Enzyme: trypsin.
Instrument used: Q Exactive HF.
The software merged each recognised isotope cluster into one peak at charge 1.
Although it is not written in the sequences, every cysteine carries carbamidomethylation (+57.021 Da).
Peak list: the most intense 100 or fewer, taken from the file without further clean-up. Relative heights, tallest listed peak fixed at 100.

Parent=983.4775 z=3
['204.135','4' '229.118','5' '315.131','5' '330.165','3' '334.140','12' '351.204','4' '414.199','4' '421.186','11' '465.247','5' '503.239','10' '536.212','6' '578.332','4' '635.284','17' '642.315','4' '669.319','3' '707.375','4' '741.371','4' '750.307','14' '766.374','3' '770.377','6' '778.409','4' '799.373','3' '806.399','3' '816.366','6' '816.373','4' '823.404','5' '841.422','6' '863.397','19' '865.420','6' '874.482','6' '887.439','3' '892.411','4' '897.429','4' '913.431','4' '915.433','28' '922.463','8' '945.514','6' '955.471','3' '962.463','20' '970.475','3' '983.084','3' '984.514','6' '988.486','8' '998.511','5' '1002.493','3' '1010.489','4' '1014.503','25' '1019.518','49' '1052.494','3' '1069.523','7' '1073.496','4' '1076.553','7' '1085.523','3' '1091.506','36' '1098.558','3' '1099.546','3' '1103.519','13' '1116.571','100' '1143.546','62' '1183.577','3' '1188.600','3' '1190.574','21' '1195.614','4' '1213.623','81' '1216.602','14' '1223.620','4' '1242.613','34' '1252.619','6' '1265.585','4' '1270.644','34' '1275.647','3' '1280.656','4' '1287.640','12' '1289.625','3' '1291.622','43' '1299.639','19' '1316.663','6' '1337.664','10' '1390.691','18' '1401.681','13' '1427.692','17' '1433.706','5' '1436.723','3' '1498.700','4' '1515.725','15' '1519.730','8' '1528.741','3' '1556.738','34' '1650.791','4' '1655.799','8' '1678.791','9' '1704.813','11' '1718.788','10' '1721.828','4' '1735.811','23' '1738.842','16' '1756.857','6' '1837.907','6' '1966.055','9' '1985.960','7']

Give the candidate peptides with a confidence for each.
{"AFDLGVTHFDLANNYGPPPGSAELNFGK": "99%"}

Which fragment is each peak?
204.135	y2
229.118	internal-DL
334.140	b3
351.204	y3
414.199	internal-DLAN
465.247	y4
578.332	y5
707.375	y6
778.409	y7
823.404	b8-H2O
841.422	b8
922.463	y9
970.475	b9-H2O
988.486	b9
1002.493	y10-NH3
1019.518	y10
1098.558	y11-H2O
1099.546	y11-NH3
1103.519	b10
1116.571	y11
1188.600	a11
1195.614	y12-H2O
1213.623	y12
1216.602	b11
1270.644	y13
1287.640	b12
1401.681	b13
1433.706	y14
1498.700	b14-NH3
1515.725	b14
1650.791	a15
1678.791	b15
1718.788	b16-NH3
1735.811	b16

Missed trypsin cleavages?
No, none.

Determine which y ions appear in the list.
y2, y3, y4, y5, y6, y7, y9, y10, y11, y12, y13 and y14.

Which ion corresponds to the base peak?
m/z 1116.571 is identified as y11, representing the last 11 residues (PPGSAELNFGK), charge 1+.